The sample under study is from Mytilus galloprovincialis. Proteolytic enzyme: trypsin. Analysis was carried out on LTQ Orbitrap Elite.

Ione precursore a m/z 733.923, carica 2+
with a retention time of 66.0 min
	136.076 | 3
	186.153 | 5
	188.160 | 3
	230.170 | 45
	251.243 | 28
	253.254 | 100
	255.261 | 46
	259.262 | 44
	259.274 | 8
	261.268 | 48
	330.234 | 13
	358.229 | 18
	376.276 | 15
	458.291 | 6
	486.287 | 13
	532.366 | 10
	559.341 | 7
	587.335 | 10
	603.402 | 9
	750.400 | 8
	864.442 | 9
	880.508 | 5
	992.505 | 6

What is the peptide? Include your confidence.
(tmt)-QQTYNAGVK(tmt)
P(correct): 0.99

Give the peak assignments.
[(376.276, "y1"), (532.366, "y3"), (603.402, "y4"), (880.508, "y6"), (358.229, "b1"), (486.287, "b2"), (587.335, "b3"), (750.400, "b4"), (864.442, "b5"), (992.505, "b7"), (330.234, "a1"), (458.291, "a2"), (559.341, "a3"), (136.076, "immonium Y"), (230.170, "cleaved tag")]

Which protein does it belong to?
Spectrin alpha (MGAL_10B045158, A0A8B6D810), residues 1617 to 1625.

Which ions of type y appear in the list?
y1, y3, y4 and y6.